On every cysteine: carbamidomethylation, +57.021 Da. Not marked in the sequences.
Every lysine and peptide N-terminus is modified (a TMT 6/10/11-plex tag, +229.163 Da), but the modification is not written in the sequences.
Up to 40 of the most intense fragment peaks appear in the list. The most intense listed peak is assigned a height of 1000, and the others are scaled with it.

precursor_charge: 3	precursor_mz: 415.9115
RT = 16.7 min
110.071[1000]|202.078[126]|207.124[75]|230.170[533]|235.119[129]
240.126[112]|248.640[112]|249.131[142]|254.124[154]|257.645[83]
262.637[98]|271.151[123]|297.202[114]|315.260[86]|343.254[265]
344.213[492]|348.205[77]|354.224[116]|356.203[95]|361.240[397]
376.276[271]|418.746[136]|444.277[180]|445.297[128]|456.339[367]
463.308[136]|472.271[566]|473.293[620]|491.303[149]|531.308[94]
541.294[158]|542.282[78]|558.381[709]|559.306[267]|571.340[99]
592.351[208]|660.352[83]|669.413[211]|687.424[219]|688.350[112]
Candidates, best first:
1) NQSELS[-18.0106]K (confidence 0.80)
2) none of these (confidence 0.20)
Observed mass: 1244.713 Da
Fragment assignments:
110.071[1000] = ?|202.078[126] = ?|207.124[75] = ?|230.170[533] = intact tag|235.119[129] = ?
240.126[112] = ?|248.640[112] = ?|249.131[142] = ?|254.124[154] = ?|257.645[83] = ?
262.637[98] = ?|271.151[123] = ?|297.202[114] = ?|315.260[86] = ?|343.254[265] = ?
344.213[492] = b1|348.205[77] = ?|354.224[116] = ?|356.203[95] = ?|361.240[397] = ?
376.276[271] = y1|418.746[136] = ?|444.277[180] = a2|445.297[128] = y2|456.339[367] = ?
463.308[136] = ?|472.271[566] = b2|473.293[620] = ?|491.303[149] = ?|531.308[94] = a3
541.294[158] = b3-H2O|542.282[78] = b3-NH3|558.381[709] = y3|559.306[267] = b3|571.340[99] = ?
592.351[208] = ?|660.352[83] = a4|669.413[211] = y4-H2O|687.424[219] = y4|688.350[112] = b4

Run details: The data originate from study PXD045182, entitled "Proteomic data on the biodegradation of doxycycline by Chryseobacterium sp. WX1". The sample analysed here came from Chryseobacterium sp. P567. Conditions of this sample: strain: WX1; material: cells; time: 24 h; medium: doxycycline degradation medium. Protease: trypsin. Mass spectrometer: Orbitrap Exploris 480. Fragmentation method: HCD.